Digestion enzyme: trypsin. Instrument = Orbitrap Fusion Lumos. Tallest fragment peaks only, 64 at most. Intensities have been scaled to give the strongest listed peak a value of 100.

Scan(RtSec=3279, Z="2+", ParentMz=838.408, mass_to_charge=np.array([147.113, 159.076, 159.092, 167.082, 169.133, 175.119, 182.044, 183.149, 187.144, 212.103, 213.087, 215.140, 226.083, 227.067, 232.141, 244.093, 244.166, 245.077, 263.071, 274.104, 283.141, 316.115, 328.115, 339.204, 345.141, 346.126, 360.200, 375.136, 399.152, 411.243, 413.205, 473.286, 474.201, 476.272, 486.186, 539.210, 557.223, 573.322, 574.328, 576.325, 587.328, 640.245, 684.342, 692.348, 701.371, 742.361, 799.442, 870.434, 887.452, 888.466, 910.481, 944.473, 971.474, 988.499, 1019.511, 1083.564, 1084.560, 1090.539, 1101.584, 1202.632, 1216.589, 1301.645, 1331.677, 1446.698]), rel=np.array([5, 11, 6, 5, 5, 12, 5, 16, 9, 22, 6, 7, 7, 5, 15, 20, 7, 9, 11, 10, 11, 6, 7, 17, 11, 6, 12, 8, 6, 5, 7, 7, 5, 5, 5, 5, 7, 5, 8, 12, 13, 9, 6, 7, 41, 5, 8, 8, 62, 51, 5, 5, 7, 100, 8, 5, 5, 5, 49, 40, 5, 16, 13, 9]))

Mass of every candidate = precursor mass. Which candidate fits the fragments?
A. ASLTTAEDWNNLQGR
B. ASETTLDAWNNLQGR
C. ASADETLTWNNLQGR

(C)

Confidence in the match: confident, 99%
Labelled peaks:
159.076  b2+
159.092  W immonium
175.119  y1+
187.144  internal-TL-CO
212.103  b3-H2O+
215.140  internal-TL
227.067  internal-DE-H2O
232.141  y2+
245.077  internal-DE
274.104  internal-SAD
316.115  internal-ADE
328.115  internal-DET-H2O
345.141  b4+
346.126  internal-DET
360.200  y3+
473.286  y4+
557.223  b6-H2O+
587.328  y5+
684.342  y6-NH3+
701.371  y6+
887.452  y7+
971.474  y8-NH3+
988.499  y8+
1083.564  y9-H2O+
1084.560  y9-NH3+
1101.584  y9+
1202.632  y10+
1331.677  y11+
1446.698  y12+
Probable co-eluting peptide: QDMPNAMPVSELTDK (2+), giving y1+ 147.113, b2+ 244.093, b3+ 375.136, y4+ 476.272, y6+ 692.348, y8+ 888.466, y9+ 1019.511, y12+ 1301.645